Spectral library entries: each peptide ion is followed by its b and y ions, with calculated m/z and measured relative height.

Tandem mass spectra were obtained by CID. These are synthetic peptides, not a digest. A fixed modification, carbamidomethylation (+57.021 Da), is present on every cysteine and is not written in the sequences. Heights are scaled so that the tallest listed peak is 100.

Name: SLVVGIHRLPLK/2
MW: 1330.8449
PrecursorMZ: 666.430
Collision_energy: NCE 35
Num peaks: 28
201.123 12 b2
260.197 4 y2
300.192 31 b3
357.250 50 y3
382.250 5 y6^2
399.260 6 b4
431.767 9 b8^2
456.282 17 b5
467.303 24 y8^2
470.334 26 y4
488.309 15 b9^2
516.837 74 y9^2
536.835 24 b10^2
566.372 57 y10^2
569.366 10 b6
593.377 70 b11^2
626.435 49 y5
706.425 18 b7
763.494 100 y6
862.526 40 b8
876.578 25 y7
933.599 98 y8
975.610 95 b9
1032.668 39 y9
1072.663 2 b10
1131.736 7 y10
1185.747 12 b11
1244.820 1 y11

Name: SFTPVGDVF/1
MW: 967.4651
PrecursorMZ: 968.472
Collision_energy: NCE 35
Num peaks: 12
336.155 1 b3
380.182 1 y3
433.208 1 b4
437.203 1 y4
532.277 7 b5
536.271 1 y5
589.298 4 b6
633.324 100 y6
704.325 11 b7
734.372 48 y7
803.393 74 b8
881.440 1 y8

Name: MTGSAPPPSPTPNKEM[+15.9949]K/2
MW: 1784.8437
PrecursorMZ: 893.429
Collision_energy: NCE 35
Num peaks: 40
290.117 1 b3
294.148 2 y2
377.149 1 b4
423.191 1 y3
448.186 3 b5
480.745 1 y8^2
524.261 1 y9^2
545.239 1 b6
551.286 1 y4
572.787 4 y10^2
621.313 12 y11^2
642.292 1 b7
665.329 1 y5
669.840 100 y12^2
682.337 1 b14^2
705.358 8 y13^2
746.859 1 b15^2
748.874 2 y14^2
762.381 9 y6
777.385 16 y15^2
820.376 3 b16^2
826.376 4 b9
827.909 4 y16^2
863.429 5 y7
923.429 1 b10
960.482 11 y8
1024.477 3 b11
1047.514 2 y9
1121.530 1 b12
1144.567 9 y10
1235.573 1 b13
1241.620 17 y11
1338.672 39 y12
1363.667 1 b14
1409.709 1 y13
1492.710 8 b15
1496.741 1 y14
1553.763 1 y15
1639.745 1 b16
1654.811 1 y16

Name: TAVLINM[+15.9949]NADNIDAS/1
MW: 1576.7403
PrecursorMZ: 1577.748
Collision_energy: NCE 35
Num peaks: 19
498.329 1 b5
612.372 1 b6
634.268 1 y6
705.305 1 y7
759.407 4 b7
819.348 1 y8
873.450 2 b8
944.487 8 b9
966.383 6 y9
1059.514 15 b10
1080.426 19 y10
1173.557 16 b11
1193.510 4 y11
1286.641 100 b12
1306.594 10 y12
1401.668 26 b13
1405.663 4 y13
1472.705 35 b14
1476.700 1 y14

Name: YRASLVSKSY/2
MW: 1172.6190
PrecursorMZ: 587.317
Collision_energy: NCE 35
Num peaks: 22
182.081 5 y1
269.113 19 y2
292.158 1 y5^2
296.166 1 b5^2
320.172 4 b2
389.216 1 b7^2
391.209 1 b3
392.216 1 y7^2
397.208 8 y3
453.264 6 b8^2
484.240 17 y4
496.780 100 b9^2
505.785 16 y9^2
591.325 6 b5
690.393 93 b6
696.393 1 y6
777.425 55 b7
783.425 1 y7
854.462 3 y8
905.520 54 b8
992.552 2 b9
1010.563 1 y9

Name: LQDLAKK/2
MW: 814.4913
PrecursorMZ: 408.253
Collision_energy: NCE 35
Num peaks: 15
147.113 6 y1
230.168 1 y4^2
242.150 26 b2
275.208 3 y2
287.682 1 y5^2
335.200 1 b6^2
346.245 8 y3
351.711 12 y6^2
357.177 17 b3
459.329 17 y4
470.261 5 b4
541.298 8 b5
574.356 100 y5
669.393 4 b6
702.414 14 y6

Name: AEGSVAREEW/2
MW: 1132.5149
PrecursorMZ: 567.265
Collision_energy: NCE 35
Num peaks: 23
201.087 19 b2
205.097 32 y1
258.108 8 b3
334.140 4 y2
336.177 1 b7^2
345.140 9 b4
395.198 1 y6^2
400.698 1 b8^2
444.209 16 b5
463.182 5 y3
465.220 15 b9^2
467.225 21 y8^2
515.246 5 b6
531.746 8 y9^2
619.283 28 y4
671.347 15 b7
690.321 82 y5
789.389 27 y6
800.390 21 b8
876.421 9 y7
929.432 100 b9
933.442 59 y8
1062.485 1 y9